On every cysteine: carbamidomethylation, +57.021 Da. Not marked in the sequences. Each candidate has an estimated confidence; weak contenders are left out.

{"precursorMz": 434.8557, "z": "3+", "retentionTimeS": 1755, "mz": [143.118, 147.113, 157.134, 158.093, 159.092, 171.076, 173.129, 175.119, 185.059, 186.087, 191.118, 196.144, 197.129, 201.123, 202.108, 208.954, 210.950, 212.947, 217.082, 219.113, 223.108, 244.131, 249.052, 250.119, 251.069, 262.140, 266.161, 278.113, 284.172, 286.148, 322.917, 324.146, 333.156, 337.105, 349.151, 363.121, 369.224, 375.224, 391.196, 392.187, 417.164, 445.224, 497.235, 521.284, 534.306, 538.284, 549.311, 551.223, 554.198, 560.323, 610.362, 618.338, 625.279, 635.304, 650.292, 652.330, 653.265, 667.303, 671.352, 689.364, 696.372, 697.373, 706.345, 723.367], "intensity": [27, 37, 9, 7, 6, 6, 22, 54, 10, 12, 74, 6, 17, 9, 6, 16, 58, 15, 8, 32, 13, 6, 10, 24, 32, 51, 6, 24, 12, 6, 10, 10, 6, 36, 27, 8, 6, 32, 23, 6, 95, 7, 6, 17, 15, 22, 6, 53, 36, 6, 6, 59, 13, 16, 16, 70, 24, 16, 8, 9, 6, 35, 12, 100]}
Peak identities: 175.119 (y1 +R); 391.196 (y3 +ES); 551.223 (y4 +C); 650.292 (y5 +V); 324.146 (b2 +HW); 554.198 (b4 +DD); 653.265 (b5 +V); 158.093 (y1-17); 159.092 (imm W)
What it could be:
1) HWDDVVCESR (confident, 99%)
Modifications: only the fixed ones | Elemental formula: C54H79N17O19S | Mass error: -0.5 ppm | Protein's organism: Homo sapiens
Likely also present: FANYIDK/2 at m/z 435.72, with 147.113 (y1); 219.113 (b2); 262.140 (y2); 333.156 (b3); 375.224 (y3); 538.284 (y4); 652.330 (y5); 723.367 (y6)

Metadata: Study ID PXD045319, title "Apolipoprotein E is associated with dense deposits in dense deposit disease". Species: Homo sapiens. The sample: material: laser-microdissected glomeruli (FFPE kidney biopsy); clinical group: C3 glomerulonephritis. Cleavage enzyme: trypsin.